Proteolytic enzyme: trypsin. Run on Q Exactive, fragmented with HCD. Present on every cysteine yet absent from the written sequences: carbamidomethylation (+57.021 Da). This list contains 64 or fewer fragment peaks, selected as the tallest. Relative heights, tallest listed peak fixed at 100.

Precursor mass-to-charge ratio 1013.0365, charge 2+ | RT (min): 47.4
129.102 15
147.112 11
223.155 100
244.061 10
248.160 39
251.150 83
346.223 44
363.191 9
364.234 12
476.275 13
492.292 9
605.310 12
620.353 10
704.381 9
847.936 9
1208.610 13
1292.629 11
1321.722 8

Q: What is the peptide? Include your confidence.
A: HILQQLETMNIVELDTK
Confidence in the match: 0.99

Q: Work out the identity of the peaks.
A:
mz,ion
147.11,y1
248.16,y2
363.19,y3
476.28,y4
605.31,y5
704.38,y6
1292.63,y11
251.15,b2
364.23,b3
492.29,b4
620.35,b5
1208.61,b10
129.10,y1-H2O
346.22,b3-H2O
223.16,a2

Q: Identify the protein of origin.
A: Small ribosomal subunit protein eS19z (RPS19A, Q9SGA6), residues 103 to 119 (shared; other genes: 1).

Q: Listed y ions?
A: y1, y2, y3, y4, y5, y6 and y11.